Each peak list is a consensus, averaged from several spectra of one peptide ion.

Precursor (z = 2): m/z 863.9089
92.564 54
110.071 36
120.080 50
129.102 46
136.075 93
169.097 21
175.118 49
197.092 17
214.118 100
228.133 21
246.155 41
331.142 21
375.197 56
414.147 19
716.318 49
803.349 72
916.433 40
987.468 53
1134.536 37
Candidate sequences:
1) VNICYFALSPEDEAR, probability 0.99
Matched intensity: 82%
Cleavages seen: 9 of 14
Protein match: Penicillin-binding protein activator LpoA (lpoA, P45464)
Residues: 417-431
Taxon: Escherichia coli
Assigned peaks: [(120.080, "immonium F"), (136.075, "immonium Y"), (175.118, "y1"), (197.092, "b2-17"), (214.118, "b2"), (228.133, "int. NI"), (246.155, "y2"), (331.142, "int. NIC"), (375.197, "y3"), (414.147, "int. CYF"), (716.318, "y6"), (803.349, "y7"), (916.433, "y8"), (987.468, "y9"), (1134.536, "y10")]

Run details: The sample was obtained from Escherichia coli. MS2 fragmentation method: HCD.